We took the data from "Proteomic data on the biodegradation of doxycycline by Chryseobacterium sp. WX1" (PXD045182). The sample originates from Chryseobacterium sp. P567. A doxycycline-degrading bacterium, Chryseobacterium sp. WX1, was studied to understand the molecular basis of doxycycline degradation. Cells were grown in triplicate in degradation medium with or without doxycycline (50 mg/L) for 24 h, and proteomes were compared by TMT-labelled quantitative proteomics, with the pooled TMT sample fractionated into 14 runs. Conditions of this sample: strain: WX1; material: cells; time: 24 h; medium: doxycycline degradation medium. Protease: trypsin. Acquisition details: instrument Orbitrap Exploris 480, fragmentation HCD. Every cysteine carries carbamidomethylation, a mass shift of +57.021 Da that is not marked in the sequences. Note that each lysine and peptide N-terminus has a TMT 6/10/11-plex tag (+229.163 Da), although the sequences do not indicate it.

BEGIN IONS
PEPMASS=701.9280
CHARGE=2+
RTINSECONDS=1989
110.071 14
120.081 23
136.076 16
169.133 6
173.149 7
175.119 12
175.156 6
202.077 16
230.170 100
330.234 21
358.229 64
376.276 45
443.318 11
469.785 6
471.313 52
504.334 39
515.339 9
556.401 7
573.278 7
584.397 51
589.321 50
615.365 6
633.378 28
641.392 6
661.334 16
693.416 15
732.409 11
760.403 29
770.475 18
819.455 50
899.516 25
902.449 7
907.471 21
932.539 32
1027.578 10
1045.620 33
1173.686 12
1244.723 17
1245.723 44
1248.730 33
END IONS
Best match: QLLWEQK
Conf.: near certain
Also possible: none in contention
PTMs: only the fixed ones; Chemical formula: C60[13C]8H109N13[15N]2O16; Cleavages seen: 6 of 6; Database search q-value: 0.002; Observed mass: 1401.841 Da; Cleavage: one end was not made by the enzyme; Stretches of unproven order: none
Ions assigned: intact tag (230.17); a1 (330.23); b1 (358.23); y1 (376.28); a2 (443.32); b2 (471.31); y2 (504.33); a3 (556.40); b3 (584.40); y3-H2O (615.37); y3 (633.38); precursor-NH3++ (693.42); b4 (770.48); y4 (819.46); b5 (899.52); y5 (932.54); b6 (1027.58); y6 (1045.62)